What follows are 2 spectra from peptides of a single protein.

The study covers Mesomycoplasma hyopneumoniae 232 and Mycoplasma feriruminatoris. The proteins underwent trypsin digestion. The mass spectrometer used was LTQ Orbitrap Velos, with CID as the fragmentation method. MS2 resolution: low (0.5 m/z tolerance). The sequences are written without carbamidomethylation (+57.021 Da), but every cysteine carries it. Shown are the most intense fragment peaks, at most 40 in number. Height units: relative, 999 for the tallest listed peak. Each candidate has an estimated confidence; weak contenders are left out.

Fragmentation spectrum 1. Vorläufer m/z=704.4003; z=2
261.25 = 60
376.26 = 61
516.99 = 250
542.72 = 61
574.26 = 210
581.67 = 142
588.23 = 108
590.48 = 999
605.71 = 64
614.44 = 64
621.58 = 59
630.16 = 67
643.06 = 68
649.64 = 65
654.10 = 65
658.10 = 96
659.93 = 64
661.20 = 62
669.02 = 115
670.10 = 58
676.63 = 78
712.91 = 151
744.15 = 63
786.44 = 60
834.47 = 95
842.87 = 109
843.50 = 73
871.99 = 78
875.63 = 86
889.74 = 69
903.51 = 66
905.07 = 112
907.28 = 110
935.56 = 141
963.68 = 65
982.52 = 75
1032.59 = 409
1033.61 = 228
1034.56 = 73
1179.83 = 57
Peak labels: y2 261.25; y8 935.56; y9 1032.59; y9(2+) 516.99; y10(2+) 590.48; b3 376.26; b9 1034.56; b8-H2O 903.51; b5 or y5 574.26; y7 or b7 834.47; y9 iso1 1033.61
Suggested sequence: LDFPTFLSILNK
Confidence: 0.99

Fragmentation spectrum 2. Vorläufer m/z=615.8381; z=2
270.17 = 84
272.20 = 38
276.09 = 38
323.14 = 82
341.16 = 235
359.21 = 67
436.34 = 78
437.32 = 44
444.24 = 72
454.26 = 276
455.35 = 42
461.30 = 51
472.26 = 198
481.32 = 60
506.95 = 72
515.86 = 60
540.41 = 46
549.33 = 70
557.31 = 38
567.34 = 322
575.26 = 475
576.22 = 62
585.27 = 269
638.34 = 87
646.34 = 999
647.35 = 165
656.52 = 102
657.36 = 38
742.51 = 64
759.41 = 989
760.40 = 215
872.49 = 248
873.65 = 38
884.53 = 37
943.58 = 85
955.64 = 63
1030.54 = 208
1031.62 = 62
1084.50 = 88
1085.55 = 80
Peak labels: y2 276.09; y4 461.30; y5 575.26; y6 646.34; y7 759.41; y8 872.49; y9 943.58; y10 1030.54; y10(2+) 515.86; b4 359.21; b5 472.26; b6 585.27; b7 656.52; b9 884.53; b10 955.64; b11 1084.50; b3-H2O 270.17; b4-H2O 341.16; b5-H2O 454.26; b6-H2O 567.34; b7-H2O 638.34; b5-H2O iso1 455.35; y5 iso1 576.22; y6 iso1 647.35; b7 iso1 657.36; y7 iso1 760.40; y8 iso1 873.65; y10 iso1 1031.62
Suggested sequence: SLSAILANNAEK
Confidence: 0.99

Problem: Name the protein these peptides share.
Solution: PDxFFG protein (mhp165, Q601N7, Mesomycoplasma hyopneumoniae).